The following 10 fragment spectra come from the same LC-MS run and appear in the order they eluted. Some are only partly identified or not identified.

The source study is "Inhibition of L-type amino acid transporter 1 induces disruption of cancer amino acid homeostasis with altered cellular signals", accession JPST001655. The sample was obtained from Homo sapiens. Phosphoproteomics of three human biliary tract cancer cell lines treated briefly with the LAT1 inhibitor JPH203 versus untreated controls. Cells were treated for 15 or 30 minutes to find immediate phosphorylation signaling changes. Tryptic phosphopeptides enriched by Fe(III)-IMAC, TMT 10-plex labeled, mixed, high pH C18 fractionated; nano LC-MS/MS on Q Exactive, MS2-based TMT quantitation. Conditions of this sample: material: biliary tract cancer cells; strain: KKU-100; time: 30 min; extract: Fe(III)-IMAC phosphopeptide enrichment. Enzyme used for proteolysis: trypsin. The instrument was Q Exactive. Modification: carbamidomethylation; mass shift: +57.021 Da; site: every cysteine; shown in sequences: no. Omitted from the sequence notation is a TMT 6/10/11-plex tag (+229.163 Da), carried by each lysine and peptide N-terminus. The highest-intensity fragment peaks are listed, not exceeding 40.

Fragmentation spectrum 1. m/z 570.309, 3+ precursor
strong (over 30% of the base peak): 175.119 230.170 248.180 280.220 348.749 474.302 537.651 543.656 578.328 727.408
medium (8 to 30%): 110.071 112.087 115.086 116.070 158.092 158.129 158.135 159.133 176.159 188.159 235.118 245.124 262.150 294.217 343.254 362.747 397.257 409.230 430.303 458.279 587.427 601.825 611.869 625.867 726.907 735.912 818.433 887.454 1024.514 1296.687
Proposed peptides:
1) KHS[Phospho]QTDLVSR, probability 0.99
Intensity explained: 52%; Backbone bonds with an ion: 6 of 9
Fragment ions: 110.07 is immonium H, 112.09 is immonium R-NH3, 158.09 is y1-NH3, 175.12 is y1, 230.17 is intact tag, 245.12 is y2-NH3, 262.15 is y2, 294.22 is b1^2, 362.75 is b2^2, 397.26 is b3-H3PO4^2, 474.30 is y4, 537.65 is precursor-H3PO4^3, 587.43 is b1, 625.87 is b7-H3PO4^2, 818.43 is y7, 887.45 is y8-H3PO4, 1024.51 is y9-H3PO4

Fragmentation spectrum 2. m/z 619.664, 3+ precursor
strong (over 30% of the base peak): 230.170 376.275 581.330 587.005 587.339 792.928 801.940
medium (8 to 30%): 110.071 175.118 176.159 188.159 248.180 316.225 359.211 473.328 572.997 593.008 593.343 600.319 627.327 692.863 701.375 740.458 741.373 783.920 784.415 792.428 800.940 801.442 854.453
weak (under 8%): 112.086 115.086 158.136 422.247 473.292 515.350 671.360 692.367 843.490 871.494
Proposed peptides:
1) ERENLMGS[Phospho]VRK, probability 0.90
Intensity explained: 45%; Backbone bonds with an ion: 4 of 10
Fragment ions: 112.09 is immonium R-NH3, 230.17 is intact tag, 316.23 is y3^2, 359.21 is b1, 376.28 is y1, 515.35 is y2-NH3, 587.01 is precursor-H3PO4^3, 587.34 is precursor-H3PO4^3 M+1, 627.33 is b3-NH3, 692.37 is b10-H3PO4^2, 741.37 is b10^2, 843.49 is a5, 854.45 is b5-NH3, 871.49 is b5

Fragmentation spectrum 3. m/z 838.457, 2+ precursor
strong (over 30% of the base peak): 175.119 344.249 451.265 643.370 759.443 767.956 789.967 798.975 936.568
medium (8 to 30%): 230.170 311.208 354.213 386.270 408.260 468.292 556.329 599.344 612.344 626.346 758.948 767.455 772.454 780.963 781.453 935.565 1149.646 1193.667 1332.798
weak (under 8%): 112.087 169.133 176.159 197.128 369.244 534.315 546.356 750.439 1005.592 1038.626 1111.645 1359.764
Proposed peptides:
1) RSTS[Phospho]PIIGSPPVR, probability 0.65
2) RST[Phospho]SPIIGSPPVR, probability 0.10
3) RS[Phospho]TSPIIGSPPVR, probability 0.10
Same sequence; the site is what is uncertain.
Fragment ions for the leading candidate: 112.09 is immonium R-NH3, 175.12 is y1, 230.17 is intact tag, 354.21 is y3-NH3, 386.27 is b1, 451.27 is y4-NH3, 468.29 is y4, 546.36 is a3, 612.34 is y6, 643.37 is b4-H3PO4, 935.57 is y9

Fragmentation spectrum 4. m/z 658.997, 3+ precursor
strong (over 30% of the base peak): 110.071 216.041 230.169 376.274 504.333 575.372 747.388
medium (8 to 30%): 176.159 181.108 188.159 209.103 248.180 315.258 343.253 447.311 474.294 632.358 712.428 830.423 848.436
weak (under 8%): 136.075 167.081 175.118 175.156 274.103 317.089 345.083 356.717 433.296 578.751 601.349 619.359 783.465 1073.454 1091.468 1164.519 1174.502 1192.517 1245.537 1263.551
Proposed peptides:
1) LMTGDTY[Phospho]TAHAGAK, probability 0.99
Intensity explained: 88%; Backbone bonds with an ion: 12 of 13
Fragment ions: 110.07 is immonium H, 136.08 is immonium Y, 181.11 is internal AH-CO, 209.10 is internal AH, 216.04 is immonium Y(ph), 230.17 is intact tag, 274.10 is internal TGD, 315.26 is a1, 317.09 is internal TY[Phospho]-CO, 343.25 is b1, 345.08 is internal TY[Phospho], 356.72 is y5^2, 376.27 is y1, 447.31 is y2, 474.29 is b2, 504.33 is y3, 575.37 is y4, 632.36 is b4, 712.43 is y5, 747.39 is b5, 783.47 is y6, 830.42 is b6-H2O, 848.44 is b6, 1073.45 is b7-H2O, 1091.47 is b7, 1164.52 is a8, 1174.50 is b8-H2O, 1192.52 is b8, 1245.54 is b9-H2O, 1263.55 is b9

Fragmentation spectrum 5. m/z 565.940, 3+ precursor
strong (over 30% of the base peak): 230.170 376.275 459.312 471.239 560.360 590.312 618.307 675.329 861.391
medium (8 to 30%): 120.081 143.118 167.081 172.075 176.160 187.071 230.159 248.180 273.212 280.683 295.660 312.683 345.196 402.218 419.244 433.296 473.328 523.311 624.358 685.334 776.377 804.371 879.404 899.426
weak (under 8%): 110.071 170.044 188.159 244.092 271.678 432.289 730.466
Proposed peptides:
1) DGS[Phospho]FGEGLTM[Oxidation]K, probability 0.99
Intensity explained: 69%; Backbone bonds with an ion: 5 of 10
Fragment ions: 120.08 is immonium F, 187.07 is internal GE, 230.17 is intact tag, 244.09 is internal GEG, 280.68 is y3-CH4SO^2, 312.68 is y3^2, 345.20 is b1, 376.28 is y1, 402.22 is b2, 459.31 is y2-CH4SO, 471.24 is b3-H3PO4, 523.31 is y2, 560.36 is y3-CH4SO, 618.31 is b4-H3PO4, 624.36 is y3, 675.33 is b5-H3PO4, 730.47 is y5-CH4SO, 804.37 is b6-H3PO4, 861.39 is b7-H3PO4

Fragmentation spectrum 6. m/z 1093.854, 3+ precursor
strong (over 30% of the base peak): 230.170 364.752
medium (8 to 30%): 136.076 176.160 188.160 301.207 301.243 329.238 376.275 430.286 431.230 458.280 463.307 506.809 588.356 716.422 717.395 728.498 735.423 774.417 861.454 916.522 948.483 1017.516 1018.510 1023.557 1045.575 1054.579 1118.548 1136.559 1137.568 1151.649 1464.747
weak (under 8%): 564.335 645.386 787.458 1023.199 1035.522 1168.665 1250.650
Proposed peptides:
1) VTGTEGSSSTLVDYTSTSS[Phospho]TGGS[Phospho]PVRK, probability 0.15
2) VTGTEGSSSTLVDYTS[Phospho]TSSTGGS[Phospho]PVRK, probability 0.15
3) VTGTEGSSSTLVDYTSTS[Phospho]STGGS[Phospho]PVRK, probability 0.10
4) VTGTEGSSSTLVDY[Phospho]TSTSSTGGS[Phospho]PVRK, probability 0.10
Same sequence; the site is what is uncertain.
Fragment ions for the leading candidate: 136.08 is immonium Y, 230.17 is intact tag, 301.24 is a1, 329.24 is b1, 364.75 is y4^2, 376.28 is y1, 430.29 is b2, 506.81 is y8-H3PO4^2, 588.36 is b4, 717.40 is b5, 728.50 is y4, 774.42 is b6, 861.45 is b7, 948.48 is b8, 1035.52 is b9, 1118.55 is b10-H2O, 1136.56 is b10, 1137.57 is b10 M+1

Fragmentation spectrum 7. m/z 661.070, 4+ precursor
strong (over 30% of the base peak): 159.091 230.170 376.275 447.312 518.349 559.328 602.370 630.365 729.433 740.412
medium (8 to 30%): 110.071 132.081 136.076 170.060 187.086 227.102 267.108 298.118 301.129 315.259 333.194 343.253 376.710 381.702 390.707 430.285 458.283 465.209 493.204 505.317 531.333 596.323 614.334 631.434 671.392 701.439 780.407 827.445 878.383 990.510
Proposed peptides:
1) LSEAVWQPEEHYSSS[Phospho]PEK, probability 0.80
2) LSEAVWQPEEHYS[Phospho]SSPEK, probability 0.10
3) LSEAVWQPEEHYSS[Phospho]SPEK, probability 0.05
Same sequence; the site is what is uncertain.
Fragment ions for the leading candidate: 110.07 is immonium H, 136.08 is immonium Y, 159.09 is immonium W, 227.10 is internal PE, 230.17 is intact tag, 267.11 is internal EH, 301.13 is internal HY, 315.26 is a1, 343.25 is b1, 376.28 is y1, 430.29 is b2, 493.20 is internal PEEH, 505.32 is y2, 531.33 is a3, 559.33 is b3, 602.37 is y3, 630.37 is b4, 671.39 is y4-H3PO4, 701.44 is a5, 729.43 is b5

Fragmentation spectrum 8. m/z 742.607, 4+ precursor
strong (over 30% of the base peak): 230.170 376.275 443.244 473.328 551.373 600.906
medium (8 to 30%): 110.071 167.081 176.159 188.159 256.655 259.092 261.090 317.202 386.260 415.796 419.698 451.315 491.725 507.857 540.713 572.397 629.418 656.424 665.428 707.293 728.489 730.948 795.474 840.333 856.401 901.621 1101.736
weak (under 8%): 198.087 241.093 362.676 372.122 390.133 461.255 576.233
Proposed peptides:
1) SGS[Phospho]PSDNS[Phospho]GAEEMEVSLAKPK, probability 0.75
2) SGSPS[Phospho]DNS[Phospho]GAEEMEVSLAKPK, probability 0.20
Same sequence; the site is what is uncertain.
Fragment ions for the leading candidate: 230.17 is intact tag, 259.09 is internal EE, 261.09 is internal EM, 317.20 is b1, 372.12 is internal EEM-H2O, 376.28 is y1, 390.13 is internal EEM, 415.80 is y3^2, 443.24 is b3-H3PO4, 451.32 is y4^2, 473.33 is y2, 507.86 is y5^2, 551.37 is y6^2, 600.91 is y7^2, 629.42 is internal SLAK, 656.42 is y8-H2O^2, 665.43 is y8^2, 707.29 is b5-H2O, 730.95 is y9^2, 795.47 is y10^2, 840.33 is b6, 856.40 is b7-H3PO4, 901.62 is y4, 1101.74 is y6

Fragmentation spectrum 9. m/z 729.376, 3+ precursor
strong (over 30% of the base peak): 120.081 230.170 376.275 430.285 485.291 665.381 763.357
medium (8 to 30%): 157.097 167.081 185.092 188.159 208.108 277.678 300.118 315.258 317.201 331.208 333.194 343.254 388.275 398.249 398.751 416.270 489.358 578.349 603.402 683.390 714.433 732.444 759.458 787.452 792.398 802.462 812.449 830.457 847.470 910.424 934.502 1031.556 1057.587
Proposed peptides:
1) SVS[Phospho]PTFLNPSDENLK, probability 0.99
Intensity explained: 70%; Backbone bonds with an ion: 9 of 14
Fragment ions: 120.08 is immonium F, 157.10 is internal PS-CO, 167.08 is internal PS-H2O, 185.09 is internal PS, 230.17 is intact tag, 300.12 is internal PSD, 317.20 is b1, 376.28 is y1, 388.28 is a2, 416.27 is b2, 485.29 is b3-H3PO4, 489.36 is y2, 603.40 is y3, 683.39 is b5-H3PO4, 714.43 is y4-H2O, 732.44 is y4, 763.36 is b5-H2O, 830.46 is b6-H3PO4, 847.47 is y5, 910.42 is b6-H2O, 934.50 is y6, 1031.56 is y7, 1057.59 is b8-H3PO4

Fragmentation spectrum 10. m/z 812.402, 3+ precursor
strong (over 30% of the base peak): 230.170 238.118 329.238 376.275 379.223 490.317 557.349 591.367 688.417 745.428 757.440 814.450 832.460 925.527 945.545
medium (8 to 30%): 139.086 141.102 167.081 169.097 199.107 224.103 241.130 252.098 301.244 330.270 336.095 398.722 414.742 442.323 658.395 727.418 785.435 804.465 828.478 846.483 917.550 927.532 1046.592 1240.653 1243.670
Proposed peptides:
1) VLDTSSLTQS[Phospho]APAS[Phospho]PTNK, probability 0.95
Intensity explained: 87%; Backbone bonds with an ion: 12 of 17
Fragment ions: 141.10 is internal AP-CO, 169.10 is internal AP, 199.11 is internal PT, 230.17 is intact tag, 301.24 is a1, 329.24 is b1, 336.10 is internal S[Phospho]AP, 376.28 is y1, 379.22 is y5-H3PO4^2, 414.74 is y6-H3PO4^2, 442.32 is b2, 490.32 is y2, 557.35 is b3, 591.37 is y3, 658.40 is b4, 688.42 is y4, 727.42 is b5-H2O, 745.43 is b5, 757.44 is y5-H3PO4, 804.47 is a6, 814.45 is b6-H2O, 828.48 is y6-H3PO4, 832.46 is b6, 917.55 is a7, 925.53 is y7-H3PO4, 927.53 is b7-H2O, 945.55 is b7, 1046.59 is b8, 1243.67 is b10-H3PO4